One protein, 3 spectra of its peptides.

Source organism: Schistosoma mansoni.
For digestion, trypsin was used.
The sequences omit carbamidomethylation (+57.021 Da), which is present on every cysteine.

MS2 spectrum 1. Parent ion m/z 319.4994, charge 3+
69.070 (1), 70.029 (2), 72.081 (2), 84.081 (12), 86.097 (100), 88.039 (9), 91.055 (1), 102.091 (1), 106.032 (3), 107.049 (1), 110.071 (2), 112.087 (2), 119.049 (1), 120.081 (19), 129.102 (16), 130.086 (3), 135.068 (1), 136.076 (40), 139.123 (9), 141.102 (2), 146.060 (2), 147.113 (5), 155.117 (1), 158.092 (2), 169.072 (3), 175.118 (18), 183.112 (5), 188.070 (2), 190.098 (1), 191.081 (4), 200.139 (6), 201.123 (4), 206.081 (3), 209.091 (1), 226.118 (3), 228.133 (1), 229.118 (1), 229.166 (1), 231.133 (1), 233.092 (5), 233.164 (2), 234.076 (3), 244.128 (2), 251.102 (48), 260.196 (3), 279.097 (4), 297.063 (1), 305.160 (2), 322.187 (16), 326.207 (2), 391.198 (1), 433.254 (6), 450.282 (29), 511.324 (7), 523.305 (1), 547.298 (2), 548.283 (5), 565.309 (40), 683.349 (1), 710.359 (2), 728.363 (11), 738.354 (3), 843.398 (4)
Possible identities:
- LDYDKFR, high
What each peak is: 84.081 is Imm-K-NH3; 86.097 is Imm-L/I; 88.039 is Imm-D; 112.087 is Imm-R-NH3; 120.081 is Imm-F; 136.076 is Imm-Y; 158.092 is y1-NH3; 175.118 is y1; 201.123 is a2; 229.118 is b2; 244.128 is DK internal; 251.102 is DY-CO internal; 279.097 is DY internal; 305.160 is y2-NH3; 322.187 is y2; 391.198 is DKF internal; 433.254 is y3-NH3; 450.282 is y3; 547.298 is y4-H2O; 548.283 is y4-NH3; 565.309 is y4; 710.359 is y5-H2O; 843.398 is y6

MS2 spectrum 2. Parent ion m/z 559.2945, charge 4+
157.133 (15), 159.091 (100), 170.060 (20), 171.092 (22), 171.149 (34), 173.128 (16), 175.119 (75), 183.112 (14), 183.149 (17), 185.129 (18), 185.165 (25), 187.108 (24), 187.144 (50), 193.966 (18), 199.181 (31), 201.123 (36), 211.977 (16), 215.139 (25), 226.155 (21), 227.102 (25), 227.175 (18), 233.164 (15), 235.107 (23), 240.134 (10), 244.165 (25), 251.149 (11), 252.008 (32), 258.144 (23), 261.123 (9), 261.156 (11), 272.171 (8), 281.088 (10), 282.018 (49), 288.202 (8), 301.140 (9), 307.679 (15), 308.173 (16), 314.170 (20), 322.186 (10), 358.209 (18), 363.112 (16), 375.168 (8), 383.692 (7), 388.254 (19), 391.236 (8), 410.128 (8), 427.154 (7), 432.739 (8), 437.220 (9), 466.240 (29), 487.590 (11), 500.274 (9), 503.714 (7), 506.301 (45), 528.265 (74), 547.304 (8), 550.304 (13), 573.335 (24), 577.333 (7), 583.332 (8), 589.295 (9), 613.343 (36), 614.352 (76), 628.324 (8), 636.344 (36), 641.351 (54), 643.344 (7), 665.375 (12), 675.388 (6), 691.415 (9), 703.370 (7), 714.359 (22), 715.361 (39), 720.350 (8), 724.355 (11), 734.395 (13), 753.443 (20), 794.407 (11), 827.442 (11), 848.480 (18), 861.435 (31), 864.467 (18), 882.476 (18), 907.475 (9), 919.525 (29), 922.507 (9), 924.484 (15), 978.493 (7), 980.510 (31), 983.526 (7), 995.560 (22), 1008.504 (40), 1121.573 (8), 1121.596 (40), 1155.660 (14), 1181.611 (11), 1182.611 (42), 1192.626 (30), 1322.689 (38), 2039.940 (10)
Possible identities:
- TLCVLHHFLAIEWPEIQK, fairly high
What each peak is: 159.091 is Imm-W; 187.144 is a2; 215.139 is b2; 258.144 is y2-NH3; 307.679 is y5^2; 314.170 is AIE internal; 375.168 is b3; 388.254 is y3; 500.274 is y4-NH3; 614.352 is y5; 861.435 is b7; 980.510 is b16^2; 1008.504 is b8; 1121.596 is b9; 1192.626 is b10
Further peaks fit a co-eluting peptide: IPGPKPWALTFSFGR (3+), giving 175.119 is y1; 466.240 is y4; 714.359 is y6; 827.442 is y7; 1181.611 is y10

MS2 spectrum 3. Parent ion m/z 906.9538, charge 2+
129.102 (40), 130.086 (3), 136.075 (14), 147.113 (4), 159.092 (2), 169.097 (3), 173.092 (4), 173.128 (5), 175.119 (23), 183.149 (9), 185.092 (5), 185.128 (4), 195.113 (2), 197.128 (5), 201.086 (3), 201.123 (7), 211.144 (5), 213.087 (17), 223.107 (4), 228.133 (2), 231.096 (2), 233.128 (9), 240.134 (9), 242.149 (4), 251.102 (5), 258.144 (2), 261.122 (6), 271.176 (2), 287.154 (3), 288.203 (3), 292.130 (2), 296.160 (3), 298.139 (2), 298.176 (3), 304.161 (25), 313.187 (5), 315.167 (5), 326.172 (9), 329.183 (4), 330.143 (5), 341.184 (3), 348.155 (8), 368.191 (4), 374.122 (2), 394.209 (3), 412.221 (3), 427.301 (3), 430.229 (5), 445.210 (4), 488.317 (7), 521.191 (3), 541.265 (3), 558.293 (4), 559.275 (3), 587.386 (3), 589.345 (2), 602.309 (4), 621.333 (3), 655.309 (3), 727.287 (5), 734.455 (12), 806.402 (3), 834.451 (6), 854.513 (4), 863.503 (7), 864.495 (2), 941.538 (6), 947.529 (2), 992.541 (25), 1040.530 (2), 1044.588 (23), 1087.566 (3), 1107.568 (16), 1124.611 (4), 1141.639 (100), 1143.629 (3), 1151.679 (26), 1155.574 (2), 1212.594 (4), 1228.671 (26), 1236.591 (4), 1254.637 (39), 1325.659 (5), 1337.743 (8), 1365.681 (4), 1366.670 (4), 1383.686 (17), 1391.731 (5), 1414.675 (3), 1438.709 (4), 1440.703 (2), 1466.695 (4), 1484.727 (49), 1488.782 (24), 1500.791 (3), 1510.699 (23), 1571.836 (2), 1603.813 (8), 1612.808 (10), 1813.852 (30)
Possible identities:
- AEKTEFDEEFVSLLR, high
What each peak is: 173.092 is a2; 175.119 is y1; 201.086 is b2; 271.176 is y2-NH3; 288.203 is y2; 329.183 is b3; 374.122 is DEE internal; 412.221 is b4-H2O; 430.229 is b4; 488.317 is y4; 521.191 is EFDE internal; 541.265 is b5-H2O; 559.275 is b5; 587.386 is y5; 734.455 is y6; 863.503 is y7; 992.541 is y8; 1107.568 is y9; 1254.637 is y10; 1365.681 is y11-H2O; 1383.686 is y11; 1484.727 is y12; 1612.808 is y13

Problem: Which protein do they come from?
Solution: Putative endophilin B1 (A0A3Q0KS21).

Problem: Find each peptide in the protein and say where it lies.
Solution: AEKTEFDEEFVSLLR (26-40), TLCVLHHFLAIEWPEIQK (144-161), LDYDKFR (171-177).

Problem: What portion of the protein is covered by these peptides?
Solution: 40 of 255 residues (16%).